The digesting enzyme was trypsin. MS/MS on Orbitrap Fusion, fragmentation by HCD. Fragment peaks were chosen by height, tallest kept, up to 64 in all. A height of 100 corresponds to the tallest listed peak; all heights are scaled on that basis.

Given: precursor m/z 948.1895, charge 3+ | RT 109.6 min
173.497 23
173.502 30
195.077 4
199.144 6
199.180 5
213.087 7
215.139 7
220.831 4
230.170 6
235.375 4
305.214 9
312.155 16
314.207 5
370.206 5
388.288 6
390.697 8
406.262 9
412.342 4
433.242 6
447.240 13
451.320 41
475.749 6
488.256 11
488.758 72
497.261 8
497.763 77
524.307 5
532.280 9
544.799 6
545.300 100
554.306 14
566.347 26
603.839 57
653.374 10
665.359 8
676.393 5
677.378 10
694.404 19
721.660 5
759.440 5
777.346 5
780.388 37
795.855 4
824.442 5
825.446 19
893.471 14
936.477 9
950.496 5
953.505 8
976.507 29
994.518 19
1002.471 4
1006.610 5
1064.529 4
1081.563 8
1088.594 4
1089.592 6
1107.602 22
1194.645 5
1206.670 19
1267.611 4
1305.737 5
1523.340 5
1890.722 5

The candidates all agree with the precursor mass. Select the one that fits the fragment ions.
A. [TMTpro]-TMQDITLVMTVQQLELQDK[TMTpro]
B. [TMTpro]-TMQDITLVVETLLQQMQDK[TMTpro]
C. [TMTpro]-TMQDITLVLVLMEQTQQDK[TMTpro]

B, [TMTpro]-TMQDITLVVETLLQQMQDK[TMTpro].

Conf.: 99%
Marked peaks:
ion	m/z
intact tag	305.214
int. TLV	314.207
int. LQQ	370.206
b(1)	406.262
y(1)	451.320
y(6)-H2O++	532.280
y(2)	566.347
b(3)	665.359
y(3)-H2O	676.393
y(3)-NH3	677.378
y(3)	694.404
b(4)	780.388
y(4)	825.446
b(5)	893.471
y(5)-NH3	936.477
y(5)	953.505
b(6)-H2O	976.507
b(6)	994.518
y(6)-NH3	1064.529
y(6)	1081.563
b(7)	1107.602
y(7)	1194.645
b(8)	1206.670
b(9)	1305.737